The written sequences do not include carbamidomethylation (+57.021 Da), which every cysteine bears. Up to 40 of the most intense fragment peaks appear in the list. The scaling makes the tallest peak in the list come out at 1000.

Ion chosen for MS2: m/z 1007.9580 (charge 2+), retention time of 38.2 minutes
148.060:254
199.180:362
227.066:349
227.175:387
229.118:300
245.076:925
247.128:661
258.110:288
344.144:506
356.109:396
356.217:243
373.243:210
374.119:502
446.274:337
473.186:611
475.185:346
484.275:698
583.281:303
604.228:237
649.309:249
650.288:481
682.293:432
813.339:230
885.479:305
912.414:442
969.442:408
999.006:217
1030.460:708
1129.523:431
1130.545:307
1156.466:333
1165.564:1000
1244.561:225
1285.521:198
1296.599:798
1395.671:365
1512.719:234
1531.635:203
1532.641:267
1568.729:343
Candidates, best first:
1) LLEQPCGGGGPVMVEDEVE | very strong, 99%
PTMs: only the fixed ones | Explained intensity: 64% | Bond coverage: 10 of 18 | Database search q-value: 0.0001 | Protein: Uncharacterized protein (NEZAVI_LOCUS6376, A0A9P0H6J8) | Organism: Nezara viridula | Order not fixed by the main ion series: P5-G9, P11-V12, E15-E17
Peaks accounted for: 148.06 y1, 247.13 y2, 1531.64 y15, 227.18 b2, 356.22 b3, 484.28 b4, 912.41 b9, 969.44 b10, 1165.56 b12, 1296.60 b13, 1395.67 b14, 229.12 y2-H2O, 473.19 y4-H2O, 199.18 a2, 227.07 ED-H2O internal, 245.08 ED internal, 258.11 EQ internal, 344.14 VED internal, 356.11 EDE-H2O internal, 374.12 EDE internal, 475.19 MVED internal, 1532.64 y15 M+1

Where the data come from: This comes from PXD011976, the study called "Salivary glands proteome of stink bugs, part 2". Origin (species): Nezara viridula. Recorded for this sample: material: salivary glands; sex and stage: mature female; extract: soluble protein extract, trypsin digest. Protease: trypsin. Measurements were performed with Q Exactive Plus as the instrument.